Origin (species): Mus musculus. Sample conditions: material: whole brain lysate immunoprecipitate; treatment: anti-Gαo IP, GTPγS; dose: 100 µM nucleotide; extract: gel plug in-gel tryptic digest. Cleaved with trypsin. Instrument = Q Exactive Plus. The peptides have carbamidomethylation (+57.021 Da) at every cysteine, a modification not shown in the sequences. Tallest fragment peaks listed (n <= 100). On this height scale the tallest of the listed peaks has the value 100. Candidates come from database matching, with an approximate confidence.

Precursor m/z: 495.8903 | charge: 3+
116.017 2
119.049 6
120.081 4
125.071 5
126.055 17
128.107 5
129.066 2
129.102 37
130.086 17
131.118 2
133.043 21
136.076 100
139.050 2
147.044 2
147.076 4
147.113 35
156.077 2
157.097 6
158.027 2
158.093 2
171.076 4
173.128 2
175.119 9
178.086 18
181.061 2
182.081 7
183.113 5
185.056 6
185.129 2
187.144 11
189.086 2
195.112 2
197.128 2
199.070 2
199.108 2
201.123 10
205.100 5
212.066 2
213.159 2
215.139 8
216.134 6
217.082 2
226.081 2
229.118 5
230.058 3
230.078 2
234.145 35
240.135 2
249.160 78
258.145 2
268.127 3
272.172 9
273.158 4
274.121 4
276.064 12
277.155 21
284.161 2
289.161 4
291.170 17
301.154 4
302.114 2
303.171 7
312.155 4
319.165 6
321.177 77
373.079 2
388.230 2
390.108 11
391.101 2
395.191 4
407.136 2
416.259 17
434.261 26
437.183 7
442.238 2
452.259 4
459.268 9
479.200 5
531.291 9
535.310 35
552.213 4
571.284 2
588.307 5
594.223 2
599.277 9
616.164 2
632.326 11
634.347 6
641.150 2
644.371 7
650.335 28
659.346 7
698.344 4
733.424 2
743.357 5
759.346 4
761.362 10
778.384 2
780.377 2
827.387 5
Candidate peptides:
* (+42.01)-YICDNQDTISSK, 0.80
* something else, 0.20
Assigned peaks: y1-H2O+ at 129.102 | y1-NH3+ at 130.086 | imm. C(cam) at 133.043 | imm. Y at 136.076 | y1+ at 147.113 | internal-IS-CO at 173.128 | a1+ at 178.086 | internal-IS-H2O at 183.113 | internal-TI-CO at 187.144 | internal-DT-CO at 189.086 | internal-TI-H2O at 197.128 | internal-DT-H2O at 199.070 | internal-IS at 201.123 | internal-TI at 215.139 | y2-H2O+ at 216.134 | internal-DT at 217.082 | internal-DN at 230.078 | y2+ at 234.145 | internal-IC at 274.121 | internal-CD at 276.064 | a2+ at 291.170 | b2-H2O+ at 301.154 | b2+ at 319.165 | y3+ at 321.177 | internal-CDN at 390.108 | y4+ at 434.261 | b3+ at 479.200 | y5+ at 535.310 | b4+ at 594.223 | y6-H2O+ at 632.326 | y6+ at 650.335 | y7-NH3+ at 761.362